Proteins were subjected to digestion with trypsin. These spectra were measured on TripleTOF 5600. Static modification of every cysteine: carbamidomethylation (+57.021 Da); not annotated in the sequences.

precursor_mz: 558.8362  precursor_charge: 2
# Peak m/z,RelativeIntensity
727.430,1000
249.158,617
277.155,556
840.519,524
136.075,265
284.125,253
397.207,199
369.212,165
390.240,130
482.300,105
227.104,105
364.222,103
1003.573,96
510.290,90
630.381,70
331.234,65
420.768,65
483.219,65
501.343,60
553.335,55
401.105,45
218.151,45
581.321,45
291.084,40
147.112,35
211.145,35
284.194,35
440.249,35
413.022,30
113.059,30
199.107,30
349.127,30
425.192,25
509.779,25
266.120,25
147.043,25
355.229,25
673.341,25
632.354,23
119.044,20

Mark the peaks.
147.11	y1 +K
218.15	y2 +A
331.23	y3 +L
501.34	y5 +GL
630.38	y6 +E
727.43	y7 +P
364.22	y7^2
840.52	y8 +L
420.77	y8^2
1003.57	y9 +Y
277.16	b2 +IY
390.24	b3 +L
249.16	a2
199.11	int(PE-CO)
211.15	int(LP)
227.10	int(PE)
284.13	int(PEG)
284.19	int(GLL)
397.21	int(LPEG)
510.29	int(PEGLL)
136.08	immonium Y

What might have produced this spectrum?
#1 IYLPEGLLAK (99%)

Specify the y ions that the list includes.
y1, y2, y3, y5, y6, y7, y8 and y9.

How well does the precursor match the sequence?
The expected m/z is 558.8368, making the error -1.1 ppm.